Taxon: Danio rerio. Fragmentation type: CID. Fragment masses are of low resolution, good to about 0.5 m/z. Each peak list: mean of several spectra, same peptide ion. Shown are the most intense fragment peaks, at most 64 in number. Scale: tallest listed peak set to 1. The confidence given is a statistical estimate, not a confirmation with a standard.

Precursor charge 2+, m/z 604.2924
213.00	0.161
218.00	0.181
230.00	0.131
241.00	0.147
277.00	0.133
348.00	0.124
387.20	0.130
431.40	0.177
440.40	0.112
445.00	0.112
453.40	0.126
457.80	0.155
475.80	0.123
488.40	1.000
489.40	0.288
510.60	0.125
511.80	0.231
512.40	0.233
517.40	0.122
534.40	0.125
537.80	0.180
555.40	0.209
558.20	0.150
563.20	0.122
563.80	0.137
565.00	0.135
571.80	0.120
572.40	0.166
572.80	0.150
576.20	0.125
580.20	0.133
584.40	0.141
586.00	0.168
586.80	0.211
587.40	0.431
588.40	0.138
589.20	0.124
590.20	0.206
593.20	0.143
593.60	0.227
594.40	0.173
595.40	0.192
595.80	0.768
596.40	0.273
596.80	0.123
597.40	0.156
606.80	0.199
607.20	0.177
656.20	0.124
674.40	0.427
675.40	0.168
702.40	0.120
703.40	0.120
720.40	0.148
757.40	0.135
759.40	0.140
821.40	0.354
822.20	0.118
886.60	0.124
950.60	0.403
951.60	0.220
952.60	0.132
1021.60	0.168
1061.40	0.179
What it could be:
  WAEM[+15.9949]SVGGGVAK, 0.99
Modifications: oxidation on M4
Formula: C52H82N14O17S
Monoisotopic mass: 1206.5703 Da
Intensity explained: 42%
Bond coverage: 9 of 11
Order not fixed by the main ion series: G8-V10
Peaks accounted for:
ion	m/z
y2	218.00
b3	387.20
y5	431.40
y10^2+	475.80
y6	488.40
y6 isotope	489.40
b4	534.40
y7	587.40
y7 isotope	588.40
a5	593.20
parent-H2O^2+	595.40
y8	674.40
y8 isotope	675.40
b6-H2O	702.40
b6	720.40
b7-H2O	759.40
y9	821.40
y10	950.60
y10 isotope	951.60
y11	1021.60
b11	1061.40